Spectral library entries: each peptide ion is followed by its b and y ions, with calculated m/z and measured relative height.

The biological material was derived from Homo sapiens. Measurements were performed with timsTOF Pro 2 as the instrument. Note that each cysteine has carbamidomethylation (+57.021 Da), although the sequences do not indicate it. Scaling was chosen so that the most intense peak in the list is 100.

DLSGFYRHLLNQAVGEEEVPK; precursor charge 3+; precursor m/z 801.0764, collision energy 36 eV
* 244.166  100 y2
* 488.735  64 b8(2+)
* 722.870  53 b12(2+)
* 787.383  52 y7
* 807.923  58 b14(2+)
* 836.434  90 b15(2+)
* 886.452  35 y8
* 941.495  20 y16(2+)
* 957.489  39 y9
* 1029.998  39 b18(2+)
* 1043.539  52 y18(2+)
* 1079.532  59 b19(2+)
* 1087.055  73 y19(2+)
* 1199.590  43 y11
* 1202.632  41 b10
* 1312.674  42 y12

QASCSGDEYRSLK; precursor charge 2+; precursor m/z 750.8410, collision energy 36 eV
* 347.229  100 y3
* 666.393  50 y5
* 706.246  42 b7
* 795.436  73 y6
* 910.463  67 y7
* 1054.516  60 y9
* 1154.453  43 b10
* 1301.579  54 y11
* 1372.616  35 y12

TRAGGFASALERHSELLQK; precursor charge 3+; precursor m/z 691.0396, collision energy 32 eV
* 258.156  49 b2
* 501.340  14 y4
* 505.791  82 y8(2+)
* 590.305  62 b6
* 609.323  57 b12(2+)
* 677.852  100 b13(2+)
* 741.407  57 y13(2+)
* 785.890  52 b15(2+)
* 819.411  62 b9
* 854.473  42 y7
* 898.974  96 b17(2+)
* 907.481  36 y17(2+)
* 963.003  59 b18(2+)

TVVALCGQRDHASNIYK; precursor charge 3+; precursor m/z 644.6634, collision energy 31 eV
* 300.192  37 b3
* 310.176  34 y2
* 371.229  37 b4
* 537.303  25 y4
* 644.344  45 b6
* 644.823  59 y11(2+)
* 695.372  14 y6
* 724.839  54 y12(2+)
* 755.365  46 b14(2+)
* 781.381  40 y13(2+)
* 811.907  30 b15(2+)
* 816.899  53 y14(2+)
* 832.431  33 y7
* 866.433  100 y15(2+)
* 893.439  34 b16(2+)
* 915.968  38 y16(2+)

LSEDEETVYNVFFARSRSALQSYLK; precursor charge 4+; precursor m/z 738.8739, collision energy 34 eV
* 423.260  21 y3
* 445.193  70 b4
* 574.235  78 b5
* 822.472  14 y7
* 837.460  61 y14(2+)
* 944.015  100 y16(2+)
* 944.442  84 b16(2+)
* 1025.547  48 y17(2+)
* 1075.081  34 y18(2+)
* 1101.527  94 b19(2+)
* 1125.605  48 y19(2+)
* 1190.126  49 y20(2+)

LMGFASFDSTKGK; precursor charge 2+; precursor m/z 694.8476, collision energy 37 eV
* 302.153  100 b3
* 433.277  39 y4
* 449.222  34 b4
* 520.259  38 b5
* 520.309  20 y5
* 635.336  40 y6
* 782.404  43 y7
* 869.386  38 b8
* 869.436  71 y8
* 940.473  52 y9
* 1087.542  29 y10
* 1144.563  83 y11
* 1185.561  38 b11
* 1275.604  11 y12

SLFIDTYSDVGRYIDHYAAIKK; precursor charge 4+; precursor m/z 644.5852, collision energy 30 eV
* 201.123  38 b2
* 348.192  100 b3
* 530.366  65 y5
* 576.303  33 b5
* 677.350  77 b6
* 689.385  68 y11(2+)
* 693.429  17 y6
* 824.944  64 y14(2+)
* 830.488  23 y7
* 868.460  35 y15(2+)
* 945.515  29 y8
* 949.992  76 y16(2+)
* 1000.515  72 y17(2+)
* 1058.029  76 y18(2+)
* 1114.571  57 y19(2+)

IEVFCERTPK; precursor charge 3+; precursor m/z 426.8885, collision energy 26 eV
* 243.134  29 b2
* 244.166  3 y2
* 345.213  21 y3
* 395.697  33 y6(2+)
* 469.232  100 y7(2+)
* 501.314  29 y4
* 518.766  35 y8(2+)
* 583.287  31 y9(2+)
* 630.357  25 y5
* 778.344  2 b6
* 790.388  89 y6
* 937.456  28 y7

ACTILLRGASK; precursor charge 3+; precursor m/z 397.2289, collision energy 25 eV
* 232.075  22 b2
* 234.145  46 y2
* 362.203  9 y4
* 372.740  68 y7(2+)
* 429.282  22 y8(2+)
* 478.771  21 b9(2+)
* 479.806  100 y9(2+)
* 518.305  50 y5
* 559.821  32 y10(2+)
* 631.389  91 y6
* 744.473  50 y7
* 857.557  64 y8
* 885.497  16 b8
* 956.535  12 b9
* 958.604  37 y9

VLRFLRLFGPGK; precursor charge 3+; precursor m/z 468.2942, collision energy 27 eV
* 301.187  54 y3
* 358.208  17 y4
* 449.803  55 b7(2+)
* 505.277  34 y5
* 516.329  32 b4
* 523.337  50 b8(2+)
* 551.848  25 b9(2+)
* 600.374  42 b10(2+)
* 618.361  16 y6
* 628.885  100 b11(2+)
* 887.546  38 y8

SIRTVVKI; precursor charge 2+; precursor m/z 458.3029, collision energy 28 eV
* 260.197  12 y2
* 357.224  13 b3
* 359.265  8 y3
* 458.272  26 b4
* 458.334  1 y4
* 557.341  47 b5
* 656.409  100 b6
* 715.482  9 y6
* 784.504  17 b7
* 828.567  8 y7

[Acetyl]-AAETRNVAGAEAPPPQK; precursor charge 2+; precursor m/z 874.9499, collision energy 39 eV
* 469.277  72 y4
* 566.330  100 y5
* 637.367  73 y6
* 784.395  44 b7
* 855.432  85 b8
* 912.453  44 b9
* 1183.570  36 b12

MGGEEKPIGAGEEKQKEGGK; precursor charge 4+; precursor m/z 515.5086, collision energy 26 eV
* 452.248  93 y8(2+)
* 518.293  53 y5
* 580.799  92 y11(2+)
* 609.310  51 y12(2+)
* 646.352  43 y6
* 665.852  93 y13(2+)
* 714.378  100 y14(2+)
* 842.947  78 y16(2+)
* 1089.553  30 y10